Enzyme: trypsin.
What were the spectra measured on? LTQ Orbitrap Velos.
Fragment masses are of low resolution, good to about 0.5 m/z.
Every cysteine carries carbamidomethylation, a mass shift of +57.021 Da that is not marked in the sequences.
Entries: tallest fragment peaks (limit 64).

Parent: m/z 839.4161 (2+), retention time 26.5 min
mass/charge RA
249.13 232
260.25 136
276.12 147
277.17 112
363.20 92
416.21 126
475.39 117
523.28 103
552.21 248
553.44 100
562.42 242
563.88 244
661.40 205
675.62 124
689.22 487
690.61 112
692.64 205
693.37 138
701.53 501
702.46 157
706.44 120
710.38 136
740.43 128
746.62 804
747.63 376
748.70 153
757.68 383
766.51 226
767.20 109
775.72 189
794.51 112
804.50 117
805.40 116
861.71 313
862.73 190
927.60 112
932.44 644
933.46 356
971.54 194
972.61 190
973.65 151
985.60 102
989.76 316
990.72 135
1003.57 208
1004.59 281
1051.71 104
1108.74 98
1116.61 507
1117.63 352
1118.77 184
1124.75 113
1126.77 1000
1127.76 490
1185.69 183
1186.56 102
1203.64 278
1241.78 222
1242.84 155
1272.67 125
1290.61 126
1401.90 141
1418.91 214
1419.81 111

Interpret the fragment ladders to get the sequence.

Precursor (2+) at m/z 839.4161: neutral mass 1676.818 Da.

The y series goes from the C-terminus, and its starting value is water plus a proton (19.018):
y2 260.25: +241.23 = perhaps K/Q + L/I (order unknown)
y4 475.39: +215.14 = perhaps K/Q + S, or N + T (order unknown)
y5 562.42: +87.03 = S
y6 675.62: +113.20 = L/I
y7 746.62: +71.00 = A
y8 861.71: +115.09 = D
y9 989.76: +128.05 = K/Q
y10 1126.77: +137.01 = H
y11 1241.78: +115.01 = D
y12 1401.90: +160.12 = C(+57.02)
Last y -> MH+ (whole peptide): 275.92 = perhaps E + F, or E + M(+15.99), or L/I + Y (order unknown)

b ions: N-terminus first, starting mass one proton (1.007):
b 552.21: +551.20 = a gap (residues unknown)
b 689.22: +137.01 = H
b 932.44: +243.22 = perhaps D + K/Q, or E + N, or G + W, or R + S (order unknown)
b 1003.57: +71.13 = A
b 1116.61: +113.04 = L/I
b 1203.64: +87.03 = S
b 1290.61: +86.97 = S
b 1418.91: +128.30 = K/Q
Subtract the last b ion from the whole peptide (MH+, less water): 240.90 = perhaps K/Q + L/I (order unknown)

So far the sequence reads [gap 275.92]CDH(K/Q)DALSS(K/Q)[gap 241.23], with masses in place of the unread parts. I and L are not distinguished.

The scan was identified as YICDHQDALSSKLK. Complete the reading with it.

275.92 Da is YI, whose residues add up to 276.147.
241.23 Da is LK, whose residues add up to 241.179.
Peptide mass: 1676.819 Da (calculated).

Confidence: 99%
Explained peaks: [(249.13, "a2"), (260.25, "y2"), (475.39, "y4"), (552.21, "b4"), (562.42, "y5"), (563.88, "y10^2"), (661.40, "a5"), (675.62, "y6"), (689.22, "b5"), (701.53, "y12^2"), (746.62, "y7"), (747.63, "y7 13C"), (861.71, "y8"), (862.73, "y8 13C"), (932.44, "b7"), (933.46, "b7 13C"), (985.60, "b8-H2O"), (989.76, "y9"), (990.72, "y9 13C"), (1003.57, "b8"), (1108.74, "y10-H2O"), (1116.61, "b9"), (1117.63, "b9 13C"), (1126.77, "y10"), (1127.76, "y10 13C"), (1185.69, "b10-H2O"), (1186.56, "b10-H2O 13C"), (1203.64, "b10"), (1241.78, "y11"), (1242.84, "y11 13C"), (1272.67, "b11-H2O"), (1290.61, "b11"), (1401.90, "y12"), (1418.91, "b12"), (1419.81, "b12 13C")]